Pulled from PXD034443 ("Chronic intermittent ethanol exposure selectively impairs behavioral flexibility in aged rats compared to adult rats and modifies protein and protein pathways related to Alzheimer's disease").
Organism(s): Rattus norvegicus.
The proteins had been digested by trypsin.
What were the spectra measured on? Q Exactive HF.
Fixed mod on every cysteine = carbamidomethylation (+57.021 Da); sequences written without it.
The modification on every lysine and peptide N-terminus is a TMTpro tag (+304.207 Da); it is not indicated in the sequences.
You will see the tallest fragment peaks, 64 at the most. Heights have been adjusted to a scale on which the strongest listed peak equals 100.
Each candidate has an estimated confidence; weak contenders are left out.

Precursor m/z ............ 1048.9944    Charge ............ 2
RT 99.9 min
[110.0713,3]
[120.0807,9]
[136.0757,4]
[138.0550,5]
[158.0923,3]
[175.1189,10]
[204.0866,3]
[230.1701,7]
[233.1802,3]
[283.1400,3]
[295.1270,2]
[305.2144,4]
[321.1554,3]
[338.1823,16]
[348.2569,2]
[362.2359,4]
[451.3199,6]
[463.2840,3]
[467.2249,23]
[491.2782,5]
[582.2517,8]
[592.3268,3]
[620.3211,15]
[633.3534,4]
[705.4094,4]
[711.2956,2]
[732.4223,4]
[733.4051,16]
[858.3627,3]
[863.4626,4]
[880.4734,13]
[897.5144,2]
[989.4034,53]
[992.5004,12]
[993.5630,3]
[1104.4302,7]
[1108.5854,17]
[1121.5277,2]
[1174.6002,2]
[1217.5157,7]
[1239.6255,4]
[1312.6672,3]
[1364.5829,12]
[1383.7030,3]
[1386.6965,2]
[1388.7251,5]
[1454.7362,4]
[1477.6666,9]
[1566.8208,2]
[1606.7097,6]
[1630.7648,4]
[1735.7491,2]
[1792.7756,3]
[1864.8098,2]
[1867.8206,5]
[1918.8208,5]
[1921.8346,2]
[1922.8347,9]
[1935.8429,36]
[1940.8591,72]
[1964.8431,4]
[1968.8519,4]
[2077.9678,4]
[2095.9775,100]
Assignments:
989.40: y7
467.22: y3
1108.59: b7
338.18: y2
733.41: b4
620.32: b3
880.47: b5
1364.58: y10
175.12: y1
1477.67: y11
120.08: Imm-F
582.25: y4
1217.52: y9
1104.43: y8
1606.71: y12
491.28: b2
305.21: intact tag
1239.63: b8
136.08: Imm-Y
1630.76: b11
362.24: b1
705.41: a4
993.56: b6
592.33: a3
321.16: y2-NH3
858.36: y6
463.28: a2
158.09: y1-NH3
711.30: y5
1735.75: y13
1386.70: b9
Candidate: GEEIFLDMFEDEYR
Est. probability: 99%
Other contenders: -
Modifications: only the fixed ones
Elemental formula: C88[13C]7H138N18[15N]2O31S
Theoretical neutral mass: 2095.9733 Da
Bond coverage: 13 of 13
Source protein: C-type lectin domain containing 16A (Clec16a, A0A8I5ZW56)
Residues: 604-617
Stretches of unproven order: none